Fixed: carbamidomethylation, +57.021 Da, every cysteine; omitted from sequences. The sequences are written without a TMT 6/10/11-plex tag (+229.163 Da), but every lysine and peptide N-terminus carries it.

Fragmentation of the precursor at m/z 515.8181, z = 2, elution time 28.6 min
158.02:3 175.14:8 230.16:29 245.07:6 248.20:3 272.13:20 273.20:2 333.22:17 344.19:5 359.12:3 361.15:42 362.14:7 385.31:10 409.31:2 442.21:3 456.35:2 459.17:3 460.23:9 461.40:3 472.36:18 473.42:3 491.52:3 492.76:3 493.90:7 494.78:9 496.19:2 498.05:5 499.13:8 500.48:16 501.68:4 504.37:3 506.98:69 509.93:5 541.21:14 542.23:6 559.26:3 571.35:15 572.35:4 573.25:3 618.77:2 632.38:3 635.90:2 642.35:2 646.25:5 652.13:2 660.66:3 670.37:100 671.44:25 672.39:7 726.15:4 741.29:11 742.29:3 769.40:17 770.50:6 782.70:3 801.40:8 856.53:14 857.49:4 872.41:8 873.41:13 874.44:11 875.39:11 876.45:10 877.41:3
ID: MPLVVSR
Assignment confidence: 98%
Chemical formula: C43[13C]4H84N11[15N]O11S; Theoretical neutral mass: 1029.6208 Da; Share of listed intensity explained: 54%; From protein: Tyrosine-protein phosphatase non-receptor type 3 (PTPN3, P26045); Neutral mass: 1029.622 Da
Ions assigned: y6 670.37; parent-H2O++ 506.98; y3 or b1 361.15; y6 iso1 671.44; a1 333.22; b5 769.40; b3 571.35; b6 856.53; y4 460.23; y1 175.14; y2-NH3 245.07; b5 iso1 770.50; y3-NH3 344.19; b3 iso1 572.35; b6 iso1 857.49; y1-NH3 158.02; y4 iso1 461.40; y4-H2O 442.21; a4 642.35

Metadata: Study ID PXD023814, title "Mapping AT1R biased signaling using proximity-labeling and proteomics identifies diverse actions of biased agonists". Species: Homo sapiens. Protein cleavage by trypsin. Frag. method: CID. The fragment scans are low resolution (about ±0.5 m/z).